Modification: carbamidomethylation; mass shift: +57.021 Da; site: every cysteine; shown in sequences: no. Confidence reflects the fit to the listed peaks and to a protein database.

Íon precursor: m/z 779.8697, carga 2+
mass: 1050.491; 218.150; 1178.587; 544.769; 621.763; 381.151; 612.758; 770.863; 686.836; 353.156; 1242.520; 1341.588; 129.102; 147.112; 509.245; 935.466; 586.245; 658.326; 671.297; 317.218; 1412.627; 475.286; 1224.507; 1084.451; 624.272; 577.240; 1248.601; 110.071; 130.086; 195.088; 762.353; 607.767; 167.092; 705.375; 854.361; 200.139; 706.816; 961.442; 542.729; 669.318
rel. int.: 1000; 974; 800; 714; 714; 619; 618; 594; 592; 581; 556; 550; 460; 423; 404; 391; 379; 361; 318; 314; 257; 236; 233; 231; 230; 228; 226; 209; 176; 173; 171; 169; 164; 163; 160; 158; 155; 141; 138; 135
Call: GEGHKDTETESAVAK - high, 99%
Mods: none | Elemental formula: C63H103N19O27 | Monoisotopic mass: 1557.7271 Da | Precursor mass error: -1.4 ppm | Explained intensity: 90% | Protein: Titin (TTN, Q8WZ42) | Protein positions: 3596-3610 | Order not fixed by the main ion series: G1-E2, T7-E8, T9-E10
Ions assigned:
1050.491 y10
218.150 y2
1178.587 y11
621.763 b12(2+)
381.151 b4
612.758 b12-H2O(2+)
770.863 precursor-H2O(2+)
686.836 y13(2+)
353.156 a4
1242.520 b12
1341.588 b13
129.102 y1-H2O
147.112 y1
509.245 b5
935.466 y9
586.245 b11(2+)
658.326 y12(2+)
671.297 b13(2+)
317.218 y3
1412.627 b14
475.286 y5
1224.507 b12-H2O
1084.451 b10
624.272 b6
577.240 b11-H2O(2+)
110.071 Imm-H
130.086 y1-NH3
195.088 internal GH
167.092 internal GH-CO
705.375 y7
854.361 b8
200.139 y2-H2O
706.816 b14(2+)
542.729 b10(2+)

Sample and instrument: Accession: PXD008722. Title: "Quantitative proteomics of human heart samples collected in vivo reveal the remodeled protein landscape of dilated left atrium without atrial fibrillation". Sample: Homo sapiens. Sample conditions: material: right atrium biopsy; clinical group: mitral valve regurgitation; fraction: 2. Proteolysis: trypsin. Instrument: Q Exactive; fragmentation: HCD.